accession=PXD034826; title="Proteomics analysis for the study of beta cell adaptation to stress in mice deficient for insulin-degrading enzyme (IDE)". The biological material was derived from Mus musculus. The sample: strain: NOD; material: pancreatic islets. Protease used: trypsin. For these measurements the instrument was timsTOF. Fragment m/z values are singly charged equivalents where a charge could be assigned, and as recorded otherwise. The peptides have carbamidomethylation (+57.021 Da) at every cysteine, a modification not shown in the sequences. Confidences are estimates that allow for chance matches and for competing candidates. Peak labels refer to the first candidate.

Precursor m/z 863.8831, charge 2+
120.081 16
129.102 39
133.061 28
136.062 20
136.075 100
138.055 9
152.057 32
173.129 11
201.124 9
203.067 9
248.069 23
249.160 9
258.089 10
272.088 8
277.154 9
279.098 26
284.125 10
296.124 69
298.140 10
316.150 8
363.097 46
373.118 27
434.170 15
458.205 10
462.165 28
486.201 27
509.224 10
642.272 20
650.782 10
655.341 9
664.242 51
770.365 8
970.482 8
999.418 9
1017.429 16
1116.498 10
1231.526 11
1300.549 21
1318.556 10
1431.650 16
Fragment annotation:
133.061,y1 +N
296.124,y2 +Y
248.069,b2 +SC
363.097,b3 +D
462.165,b4 +V
1017.429,b9
509.224,b9++
1116.498,b10 +V
1231.526,b11 +D
1318.556,b12 +S
1431.650,b13 +L
279.098,y2-NH3
999.418,b9-H2O
1300.549,b12-H2O
650.782,b12-H2O++
434.170,a4
173.129,int. TV-CO
201.124,int. TV
203.067,int. DS
249.160,int. LY-CO
277.154,int. LY
298.140,int. DTV-H2O
316.150,int. DTV
642.272,int. PNDTVD
136.075,Y immonium
Proposed peptide: SCDVKPNDTVDSLYN
Chance of being right: 99%
Mods: only the fixed ones | Elemental formula: C71H111N19O29S | Mass error: +0.0 ppm | Intensity explained: 65% | Protein: Mitochondrial 10-formyltetrahydrofolate dehydrogenase (Aldh1l2, Q8K009) | Protein positions: 173-187 | Protein's organism: Mus musculus